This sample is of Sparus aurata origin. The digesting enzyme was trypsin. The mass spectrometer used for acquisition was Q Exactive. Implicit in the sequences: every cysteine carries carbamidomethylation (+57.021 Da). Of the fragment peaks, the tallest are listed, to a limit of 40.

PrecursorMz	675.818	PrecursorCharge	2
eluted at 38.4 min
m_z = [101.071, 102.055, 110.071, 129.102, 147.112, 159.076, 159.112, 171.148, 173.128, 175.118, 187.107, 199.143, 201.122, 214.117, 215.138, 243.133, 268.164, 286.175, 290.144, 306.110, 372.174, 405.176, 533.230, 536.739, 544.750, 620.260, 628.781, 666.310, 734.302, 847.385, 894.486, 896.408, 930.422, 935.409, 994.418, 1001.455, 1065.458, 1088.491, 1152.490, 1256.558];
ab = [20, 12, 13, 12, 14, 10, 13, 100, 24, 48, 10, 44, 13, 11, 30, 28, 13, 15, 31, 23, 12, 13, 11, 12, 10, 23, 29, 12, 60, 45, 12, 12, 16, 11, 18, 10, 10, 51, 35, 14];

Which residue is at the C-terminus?
Arginine, i.e. R.

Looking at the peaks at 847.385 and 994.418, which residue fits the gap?
Delta = 147.033; match: methionine (M) with oxidation (residue mass 147.035).

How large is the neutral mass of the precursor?
1349.621 Da, where the mass equals 2 times (m/z − 1.00728).

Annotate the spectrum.
171.148: a2 | 734.302: y6 | 1088.491: y10-CH4SO | 175.118: y1 | 847.385: y7 | 199.143: b2 | 1152.490: y10 | 290.144: y2 | 620.260: y5 | 306.110: internal SAM[Oxidation] | 101.071: imm. Q | 994.418: y8 | 930.422: y8-CH4SO | 286.175: b3 | 159.112: internal VS-CO | 405.176: internal VSAM[Oxidation] | 268.164: b3-H2O | 533.230: y4 | 159.076: internal SA | 187.107: internal VS | 1001.455: y9-CH4SO | 1065.458: y9

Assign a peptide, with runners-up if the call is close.
VVSAM[Oxidation]INSQDDR (prob. 99%)